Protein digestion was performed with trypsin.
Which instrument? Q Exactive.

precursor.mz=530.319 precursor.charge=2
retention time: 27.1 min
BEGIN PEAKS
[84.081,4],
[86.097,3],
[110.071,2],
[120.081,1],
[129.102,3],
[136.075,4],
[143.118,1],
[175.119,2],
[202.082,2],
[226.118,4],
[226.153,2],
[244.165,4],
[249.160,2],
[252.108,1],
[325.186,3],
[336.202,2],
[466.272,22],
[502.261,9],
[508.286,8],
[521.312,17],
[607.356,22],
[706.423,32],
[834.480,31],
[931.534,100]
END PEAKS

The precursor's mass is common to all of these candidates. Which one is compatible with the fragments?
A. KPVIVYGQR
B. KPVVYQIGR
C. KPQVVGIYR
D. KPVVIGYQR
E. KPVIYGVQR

It is C, KPQVVGIYR. b and y ion matches: 5 for A, 5 for B, 8 for C, 5 for D and 5 for E.

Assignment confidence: 99%
Assignments: {"175.119": "y1", "508.286": "y4", "607.356": "y5", "706.423": "y6", "834.480": "y7", "931.534": "y8", "466.272": "y8++", "226.153": "b2", "336.202": "b3-H2O", "521.312": "precursor-H2O++", "226.118": "internal-PQ", "325.186": "internal-PQV", "84.081": "immonium K-NH3", "86.097": "immonium L/I", "136.075": "immonium Y"}